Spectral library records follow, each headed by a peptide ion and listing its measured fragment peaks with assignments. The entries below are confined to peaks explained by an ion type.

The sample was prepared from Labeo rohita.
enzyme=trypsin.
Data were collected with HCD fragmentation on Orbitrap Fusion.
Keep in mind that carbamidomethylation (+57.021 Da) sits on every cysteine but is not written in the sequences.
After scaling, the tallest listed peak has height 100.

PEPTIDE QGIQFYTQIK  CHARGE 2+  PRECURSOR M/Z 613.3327
101.070 30 a(1)
120.080 42 imm(F)
129.101 51 y(1)-H2O
130.085 22 y(1)-NH3
136.074 43 imm(Y)
147.111 45 y(1)
168.075 25 b(2)-H2O
169.059 12 b(2)-NH3
186.086 48 b(2)
230.112 13 internal-TQ
242.148 16 internal-IQ
260.195 28 y(2)
282.143 40 b(3)-NH3
299.169 58 b(3)
370.243 10 y(3)-H2O
371.227 12 y(3)-NH3
388.253 18 y(3)
393.175 12 internal-YTQ
409.215 15 b(4)-H2O
410.202 44 b(4)-NH3
455.242 15 y(7)-H2O^2
489.300 44 y(4)
540.243 13 internal-QFYT
556.286 10 b(5)-H2O
557.268 17 b(5)-NH3
604.322 100 precursor-H2O^2
652.361 62 y(5)
719.342 9 b(6)-H2O
799.428 91 y(6)
820.391 9 b(7)-H2O
909.466 10 y(7)-H2O
910.460 51 y(7)-NH3
927.484 54 y(7)
948.448 25 b(8)-H2O
1040.564 11 y(8)
1097.578 16 y(9)
Match confidence: 99%